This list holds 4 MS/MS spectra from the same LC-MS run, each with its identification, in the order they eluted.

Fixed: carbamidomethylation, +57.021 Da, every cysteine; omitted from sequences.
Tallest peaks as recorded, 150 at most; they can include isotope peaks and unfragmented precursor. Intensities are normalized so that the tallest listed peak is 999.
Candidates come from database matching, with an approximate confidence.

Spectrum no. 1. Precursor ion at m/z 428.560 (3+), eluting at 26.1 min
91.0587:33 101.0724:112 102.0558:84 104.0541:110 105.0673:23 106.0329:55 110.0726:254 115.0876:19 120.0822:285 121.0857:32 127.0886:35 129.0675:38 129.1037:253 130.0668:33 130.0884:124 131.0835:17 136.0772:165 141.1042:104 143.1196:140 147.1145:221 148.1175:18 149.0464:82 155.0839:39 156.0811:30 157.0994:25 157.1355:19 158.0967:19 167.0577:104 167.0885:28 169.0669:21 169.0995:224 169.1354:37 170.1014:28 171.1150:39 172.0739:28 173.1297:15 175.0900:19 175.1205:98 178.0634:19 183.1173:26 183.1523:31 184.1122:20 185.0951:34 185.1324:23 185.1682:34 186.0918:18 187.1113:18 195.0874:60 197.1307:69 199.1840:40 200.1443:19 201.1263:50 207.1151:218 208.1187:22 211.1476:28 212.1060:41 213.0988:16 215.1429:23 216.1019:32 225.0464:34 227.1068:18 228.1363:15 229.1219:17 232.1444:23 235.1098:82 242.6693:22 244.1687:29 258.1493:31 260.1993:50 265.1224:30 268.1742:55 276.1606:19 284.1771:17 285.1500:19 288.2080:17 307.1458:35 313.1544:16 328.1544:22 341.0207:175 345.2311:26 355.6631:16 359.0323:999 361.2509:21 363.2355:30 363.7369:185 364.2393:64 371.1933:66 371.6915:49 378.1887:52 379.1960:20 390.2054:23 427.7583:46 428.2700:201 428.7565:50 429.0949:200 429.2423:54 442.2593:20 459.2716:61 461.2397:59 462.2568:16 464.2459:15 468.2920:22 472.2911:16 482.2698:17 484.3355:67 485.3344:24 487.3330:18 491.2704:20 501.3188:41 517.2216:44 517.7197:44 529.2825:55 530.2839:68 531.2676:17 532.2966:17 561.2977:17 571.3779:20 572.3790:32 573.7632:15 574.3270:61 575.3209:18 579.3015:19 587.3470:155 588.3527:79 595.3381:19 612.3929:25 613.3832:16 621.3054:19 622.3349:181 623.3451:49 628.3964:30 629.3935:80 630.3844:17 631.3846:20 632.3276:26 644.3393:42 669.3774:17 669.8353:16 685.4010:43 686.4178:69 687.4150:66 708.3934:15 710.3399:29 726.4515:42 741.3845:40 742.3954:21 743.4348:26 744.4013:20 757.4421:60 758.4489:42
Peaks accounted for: 147.1145 -> y1 +K; 276.1606 -> y2 +E; 390.2054 -> y3 +N; 461.2397 -> y4 +A; 574.3270 -> y5 +L; 158.0967 -> b2^2+ +KW; 579.3015 -> b4 +YT; 710.3399 -> b5 +M; 129.1037 -> y1-H2O; 130.0884 -> y1-NH3; 258.1493 -> y2-H2O; 130.0668 -> y2-NH3^2+; 561.2977 -> b4-H2O; 102.0558 -> imm E; 104.0541 -> imm M; 136.0772 -> imm Y; 148.1175 -> y1 isotope
Top candidate: KWYTMLANEK, probable, 90%
Intensity explained: 15% | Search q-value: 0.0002 | Measured neutral mass: 1282.658 Da | Order not fixed by the main ion series: K1-W2, Y3-T4

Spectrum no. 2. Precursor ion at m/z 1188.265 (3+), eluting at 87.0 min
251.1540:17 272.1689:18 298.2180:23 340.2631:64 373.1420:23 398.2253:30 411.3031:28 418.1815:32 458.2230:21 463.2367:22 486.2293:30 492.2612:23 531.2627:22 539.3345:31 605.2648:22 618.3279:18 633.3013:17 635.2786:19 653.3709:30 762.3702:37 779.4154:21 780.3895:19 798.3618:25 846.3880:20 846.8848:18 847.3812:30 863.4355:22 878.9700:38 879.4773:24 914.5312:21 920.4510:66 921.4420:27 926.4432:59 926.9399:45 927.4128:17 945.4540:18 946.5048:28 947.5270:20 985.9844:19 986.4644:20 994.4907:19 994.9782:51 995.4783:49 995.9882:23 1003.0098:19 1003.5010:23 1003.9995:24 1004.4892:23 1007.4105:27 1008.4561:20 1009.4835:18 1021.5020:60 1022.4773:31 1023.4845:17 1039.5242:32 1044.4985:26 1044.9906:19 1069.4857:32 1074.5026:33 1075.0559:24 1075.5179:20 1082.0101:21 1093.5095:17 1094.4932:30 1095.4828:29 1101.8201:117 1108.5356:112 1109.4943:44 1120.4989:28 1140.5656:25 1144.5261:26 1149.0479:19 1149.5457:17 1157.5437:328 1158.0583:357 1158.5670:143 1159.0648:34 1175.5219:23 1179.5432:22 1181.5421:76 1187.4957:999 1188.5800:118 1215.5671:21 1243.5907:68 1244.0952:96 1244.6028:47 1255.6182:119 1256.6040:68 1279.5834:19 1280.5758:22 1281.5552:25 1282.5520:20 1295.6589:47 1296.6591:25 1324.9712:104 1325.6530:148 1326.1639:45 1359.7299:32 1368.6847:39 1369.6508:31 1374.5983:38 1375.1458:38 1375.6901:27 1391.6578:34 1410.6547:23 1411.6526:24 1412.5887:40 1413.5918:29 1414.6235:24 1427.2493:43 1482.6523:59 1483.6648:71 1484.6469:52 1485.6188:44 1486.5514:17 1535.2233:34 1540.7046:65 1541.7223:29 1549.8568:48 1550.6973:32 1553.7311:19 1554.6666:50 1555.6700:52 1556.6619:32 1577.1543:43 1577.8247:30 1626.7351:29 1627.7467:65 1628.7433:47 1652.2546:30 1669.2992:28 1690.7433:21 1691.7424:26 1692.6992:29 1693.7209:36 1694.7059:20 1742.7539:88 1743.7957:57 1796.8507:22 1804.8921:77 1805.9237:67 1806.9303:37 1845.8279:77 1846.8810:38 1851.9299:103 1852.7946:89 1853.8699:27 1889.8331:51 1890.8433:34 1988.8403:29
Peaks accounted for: 272.1689 -> y2 +PR; 539.3345 -> y5 +PIG; 653.3709 -> y6 +N; 946.5048 -> y9 +GHV; 1295.6589 -> y11 +YW; 1626.7351 -> y14 +SED; 926.4432 -> y16^2+ +PQ; 994.9782 -> y17^2+ +H; 1044.4985 -> y18^2+ +V; 1157.5437 -> y20^2+ +PE; 1243.5907 -> y22^2+ +GD; 1482.6523 -> y26^2+; 340.2631 -> b3 +LLL; 411.3031 -> b4 +A; 914.5312 -> b9; 985.9844 -> y17-H2O^2+; 986.4644 -> y17-NH3^2+; 1149.0479 -> y20-NH3^2+; 926.9399 -> y16^2+ isotope; 995.4783 -> y17^2+ isotope; 995.9882 -> y17^2+ 2nd isotope; 1149.5457 -> y20-NH3^2+ isotope; 1244.0952 -> y22^2+ isotope; 1244.6028 -> y22^2+ 2nd isotope; 1296.6591 -> y11 isotope
Top candidate: LLLASTSEVYGDPEVHPQSEDYWGHVNPIGPR, probable, 90%
Intensity explained: 17% | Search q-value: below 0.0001 | Measured neutral mass: 3561.773 Da | Order not fixed by the main ion series: S5-T6, S7-V9, G11-D12, P13-E14, P17-Q18, S19-D21, Y22-W23, G24-V26, P28-G30, P31-R32

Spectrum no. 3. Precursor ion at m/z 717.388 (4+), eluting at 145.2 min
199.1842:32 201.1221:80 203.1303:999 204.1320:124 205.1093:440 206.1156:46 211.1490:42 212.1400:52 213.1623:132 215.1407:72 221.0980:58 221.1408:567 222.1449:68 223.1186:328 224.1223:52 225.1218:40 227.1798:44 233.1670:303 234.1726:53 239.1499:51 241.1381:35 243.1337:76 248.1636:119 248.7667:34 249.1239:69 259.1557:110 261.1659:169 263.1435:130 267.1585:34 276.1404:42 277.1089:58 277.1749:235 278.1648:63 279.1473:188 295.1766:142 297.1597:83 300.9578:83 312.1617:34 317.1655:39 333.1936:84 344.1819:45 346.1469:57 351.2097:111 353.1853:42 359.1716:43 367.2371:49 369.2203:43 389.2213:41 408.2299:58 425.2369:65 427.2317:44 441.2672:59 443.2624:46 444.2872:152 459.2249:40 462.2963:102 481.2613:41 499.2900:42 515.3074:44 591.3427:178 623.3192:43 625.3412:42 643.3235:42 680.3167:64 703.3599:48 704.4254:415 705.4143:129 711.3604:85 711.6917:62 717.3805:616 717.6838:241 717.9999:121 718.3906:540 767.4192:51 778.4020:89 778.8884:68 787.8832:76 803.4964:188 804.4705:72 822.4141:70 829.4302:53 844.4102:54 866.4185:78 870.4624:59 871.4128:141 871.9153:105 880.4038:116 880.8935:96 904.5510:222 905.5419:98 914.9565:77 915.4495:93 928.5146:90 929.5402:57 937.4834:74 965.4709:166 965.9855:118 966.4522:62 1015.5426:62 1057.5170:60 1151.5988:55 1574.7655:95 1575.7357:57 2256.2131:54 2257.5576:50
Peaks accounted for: 248.1636 -> y2 +TK; 462.2963 -> y4 +TI; 591.3427 -> y5 +E; 704.4254 -> y6 +L; 803.4964 -> y7 +V; 904.5510 -> y8 +T; 261.1659 -> b2 +LF; 408.2299 -> b3 +F; 937.4834 -> b8; 1574.7655 -> b14; 787.8832 -> b14^2+; 444.2872 -> y4-H2O; 778.8884 -> b14-H2O^2+; 233.1670 -> a2; 717.3805 -> precursor^4+; 389.2213 -> IFQ internal; 234.1726 -> a2 isotope
Top candidate: LFFESLEAQGSHLDIFQTVLETITK, probable, 90%
Intensity explained: 24% | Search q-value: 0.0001 | Measured neutral mass: 2865.523 Da | Order not fixed by the main ion series: L1-F2, E4-A8, Q9-D14, I15-Q17, T22-I23, T24-K25

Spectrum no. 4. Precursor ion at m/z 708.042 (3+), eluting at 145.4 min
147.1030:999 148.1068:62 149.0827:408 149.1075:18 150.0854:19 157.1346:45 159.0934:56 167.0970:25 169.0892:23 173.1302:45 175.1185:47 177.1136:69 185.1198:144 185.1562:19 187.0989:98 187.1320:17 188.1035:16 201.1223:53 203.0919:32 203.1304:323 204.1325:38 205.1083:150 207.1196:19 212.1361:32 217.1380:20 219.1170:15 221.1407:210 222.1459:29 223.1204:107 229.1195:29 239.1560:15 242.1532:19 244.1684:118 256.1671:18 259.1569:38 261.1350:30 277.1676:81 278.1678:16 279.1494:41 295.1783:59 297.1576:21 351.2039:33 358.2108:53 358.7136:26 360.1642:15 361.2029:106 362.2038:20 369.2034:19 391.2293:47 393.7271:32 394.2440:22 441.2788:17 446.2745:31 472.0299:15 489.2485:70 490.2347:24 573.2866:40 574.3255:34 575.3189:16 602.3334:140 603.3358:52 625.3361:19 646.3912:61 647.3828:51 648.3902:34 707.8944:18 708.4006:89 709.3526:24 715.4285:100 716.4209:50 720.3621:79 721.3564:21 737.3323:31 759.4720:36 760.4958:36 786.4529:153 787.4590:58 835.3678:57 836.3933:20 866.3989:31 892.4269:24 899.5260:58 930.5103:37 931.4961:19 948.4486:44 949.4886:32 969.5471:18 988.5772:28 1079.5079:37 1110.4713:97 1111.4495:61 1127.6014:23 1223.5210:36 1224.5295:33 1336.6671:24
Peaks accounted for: 175.1185 -> y1 +R; 361.2029 -> y2 +W; 573.2866 -> y4 +PD; 720.3621 -> y5 +F; 835.3678 -> y6 +D; 948.4486 -> y7 +L; 1079.5079 -> y8 +M; 256.1671 -> b3 +ALA; 930.5103 -> b9; 157.1346 -> a2; 159.0934 -> imm W; 362.2038 -> y2 isotope
Top candidate: ALAFNTLQALMLDFPDWR, probable, 90%
Intensity explained: 10% | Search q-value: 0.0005 | Measured neutral mass: 2121.104 Da | Order not fixed by the main ion series: A1-A3, F4-A9, P15-D16

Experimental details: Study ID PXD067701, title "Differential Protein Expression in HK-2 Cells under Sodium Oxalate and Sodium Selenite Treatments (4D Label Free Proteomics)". The sample analysed here came from Homo sapiens. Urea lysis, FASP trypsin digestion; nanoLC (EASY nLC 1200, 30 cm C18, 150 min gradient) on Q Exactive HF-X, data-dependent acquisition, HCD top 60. Recorded for this sample: strain: HK-2; material: cells. The peptides come from proteins digested with trypsin. Fragmentation: HCD.